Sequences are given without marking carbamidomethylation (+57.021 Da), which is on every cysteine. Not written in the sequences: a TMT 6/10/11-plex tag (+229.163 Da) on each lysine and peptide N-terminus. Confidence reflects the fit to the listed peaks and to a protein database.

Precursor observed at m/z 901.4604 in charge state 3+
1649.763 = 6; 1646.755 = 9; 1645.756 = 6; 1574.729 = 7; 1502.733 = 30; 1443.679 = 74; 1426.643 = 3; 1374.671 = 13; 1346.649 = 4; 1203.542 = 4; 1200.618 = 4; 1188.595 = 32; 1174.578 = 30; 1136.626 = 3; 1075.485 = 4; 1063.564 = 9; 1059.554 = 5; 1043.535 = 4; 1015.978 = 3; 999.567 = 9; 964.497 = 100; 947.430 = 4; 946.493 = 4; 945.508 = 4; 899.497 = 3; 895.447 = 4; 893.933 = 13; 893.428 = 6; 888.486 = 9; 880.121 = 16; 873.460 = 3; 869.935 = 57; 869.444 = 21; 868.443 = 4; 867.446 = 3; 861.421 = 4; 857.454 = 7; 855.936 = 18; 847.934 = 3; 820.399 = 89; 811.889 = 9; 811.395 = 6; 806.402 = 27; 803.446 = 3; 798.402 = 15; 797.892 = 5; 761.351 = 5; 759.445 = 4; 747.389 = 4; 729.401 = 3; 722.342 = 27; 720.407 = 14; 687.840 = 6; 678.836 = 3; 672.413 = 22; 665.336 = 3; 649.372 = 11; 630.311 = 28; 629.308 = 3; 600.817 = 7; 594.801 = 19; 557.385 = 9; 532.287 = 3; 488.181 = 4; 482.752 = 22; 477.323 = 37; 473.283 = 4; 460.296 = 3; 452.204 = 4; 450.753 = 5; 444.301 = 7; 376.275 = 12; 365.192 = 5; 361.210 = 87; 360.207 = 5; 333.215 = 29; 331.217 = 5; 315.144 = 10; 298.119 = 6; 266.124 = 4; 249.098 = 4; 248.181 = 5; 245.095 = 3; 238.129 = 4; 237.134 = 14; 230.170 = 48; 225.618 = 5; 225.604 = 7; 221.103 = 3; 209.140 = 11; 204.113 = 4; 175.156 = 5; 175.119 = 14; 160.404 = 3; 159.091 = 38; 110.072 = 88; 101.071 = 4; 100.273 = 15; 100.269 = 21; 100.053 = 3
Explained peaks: 376.275: y1, 477.323: y2, 649.372: y4, 720.407: y5, 867.446: y6, 964.497: y7, 482.752: y7^2, 1063.564: y8, 532.287: y8^2, 1200.618: y9, 600.817: y9^2, 1015.978: y16^2, 331.217: b1, 444.301: b2, 557.385: b3, 672.413: b4, 759.445: b5, 888.486: b6, 945.508: b7, 1059.554: b8, 1188.595: b9, 1374.671: b10, 1502.733: b11, 820.399: b12^2, 869.935: b13^2, 460.296: y2-NH3, 803.446: y6-CH4SO, 946.493: y7-H2O, 450.753: y7-CH4SO^2, 999.567: y8-CH4SO, 1136.626: y9-CH4SO, 811.395: b12-H2O^2, 811.889: b12-NH3^2, 861.421: b13-NH3^2, 880.121: prec-CH4SO^3, 895.447: prec-H2O^3, 209.140: int. HV-CO, 237.134: int. HV, 238.129: int. QH-CO, 245.095: int. PM(+15.99), 266.124: int. QH, 315.144: int. WQ, 365.192: int. QHV, 452.204: int. WQH, 488.181: int. PM(+15.99)AGD, 101.071: imm(Q), 110.072: imm(H), 159.091: imm(W), 230.170: intact tag
Leading candidate: TLLDSEGNEWQHVPM(+15.99)AGDTK
How sure: confident, 99%
PTMs: oxidation on M15; Chemical formula: C111[13C]8H186N28[15N]2O39S; Calculated monoisotopic mass: 2701.3423 Da; Bonds covered: 18 of 19; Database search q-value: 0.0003; Termini: one end was not made by the enzyme

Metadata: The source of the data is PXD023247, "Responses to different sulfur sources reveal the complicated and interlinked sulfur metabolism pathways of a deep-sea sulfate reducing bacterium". Sample species: Oceanidesulfovibrio marinus. Experimental condition: run type: fraction series; strain: CS1; material: cells. Digest: trypsin. Precursors were fragmented using HCD; instrument: Q Exactive Plus.